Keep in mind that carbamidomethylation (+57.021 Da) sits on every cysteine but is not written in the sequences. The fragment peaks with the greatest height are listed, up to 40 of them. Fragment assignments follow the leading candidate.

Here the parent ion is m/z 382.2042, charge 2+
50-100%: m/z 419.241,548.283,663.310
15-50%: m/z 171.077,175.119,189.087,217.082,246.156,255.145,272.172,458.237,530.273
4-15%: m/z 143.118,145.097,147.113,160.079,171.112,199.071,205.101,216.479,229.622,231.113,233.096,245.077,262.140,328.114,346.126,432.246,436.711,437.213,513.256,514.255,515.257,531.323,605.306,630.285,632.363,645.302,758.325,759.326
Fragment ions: 147.113 (y1); 262.140 (y2); 432.246 (y4); 632.363 (y6); 233.096 (b2); 205.101 (a2)
Sequence: MTVAVDK, probability 0.90
Molecular formula: C32H58N8O11S | Monoisotopic mass: 762.3946 Da | Matched intensity: 8% | Backbone bonds with an ion: 5 of 6 | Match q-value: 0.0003 | Species: Bos taurus | Measured neutral mass: 762.394 Da | Stretches of unproven order: A4-V5

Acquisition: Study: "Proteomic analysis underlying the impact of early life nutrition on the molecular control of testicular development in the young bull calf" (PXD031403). The analysed material came from Bos taurus. Conditions of this sample: material: testes parenchyma. Enzyme used for proteolysis: trypsin. Instrument used: Q Exactive. Fragmentation used: HCD.